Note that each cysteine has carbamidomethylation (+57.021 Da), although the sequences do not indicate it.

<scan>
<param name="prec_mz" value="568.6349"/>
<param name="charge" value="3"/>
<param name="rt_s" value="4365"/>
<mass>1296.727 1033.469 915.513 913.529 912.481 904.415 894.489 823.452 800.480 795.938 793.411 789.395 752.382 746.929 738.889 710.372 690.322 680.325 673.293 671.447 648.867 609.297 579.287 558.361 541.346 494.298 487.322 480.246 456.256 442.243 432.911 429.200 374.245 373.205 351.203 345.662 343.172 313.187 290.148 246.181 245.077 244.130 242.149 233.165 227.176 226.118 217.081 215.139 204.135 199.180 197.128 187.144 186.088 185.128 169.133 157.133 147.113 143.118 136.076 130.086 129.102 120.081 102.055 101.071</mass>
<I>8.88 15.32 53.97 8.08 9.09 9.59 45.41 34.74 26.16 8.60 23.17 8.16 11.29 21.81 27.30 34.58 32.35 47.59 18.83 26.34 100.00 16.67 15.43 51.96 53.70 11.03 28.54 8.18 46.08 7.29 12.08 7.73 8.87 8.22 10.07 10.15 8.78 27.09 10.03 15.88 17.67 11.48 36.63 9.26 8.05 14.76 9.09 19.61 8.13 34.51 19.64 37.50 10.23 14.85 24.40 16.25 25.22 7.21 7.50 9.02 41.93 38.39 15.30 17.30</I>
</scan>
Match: DKFGNQVDELALQVK
Match probability: 99%
Elemental formula: C75H122N20O25 | Error: -3.6 ppm | Explained intensity: 36% | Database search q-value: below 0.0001 | Order taken from the database: D1-K2, F3-Q6
Identified fragments: 101.071 = imm. Q, 102.055 = imm. E, 120.081 = imm. F, 129.102 = y(1)-H2O, 130.086 = y(1)-NH3, 147.113 = y(1), 226.118 = b(2)-H2O, 244.130 = b(2), 246.181 = y(2), 345.662 = b(6)^2+, 374.245 = y(3), 429.200 = int(DELA), 487.322 = y(4), 558.361 = y(5), 609.297 = b(11)^2+, 671.447 = y(6), 673.293 = b(6)-NH3, 690.322 = b(6), 789.395 = b(7), 800.480 = y(7), 904.415 = b(8), 915.513 = y(8), 1033.469 = b(9)
Apparently also in the isolation window: AGIALTDTFVK (2+, m/z 568.32): 242.149 = b(3), 313.187 = b(4), 494.298 = y(4), 710.372 = y(6), 823.452 = y(7), 894.489 = y(8)

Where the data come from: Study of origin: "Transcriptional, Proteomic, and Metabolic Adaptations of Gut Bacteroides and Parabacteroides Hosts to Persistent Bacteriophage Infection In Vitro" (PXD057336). The protease here was trypsin. Measured on Orbitrap Exploris 480 (HCD).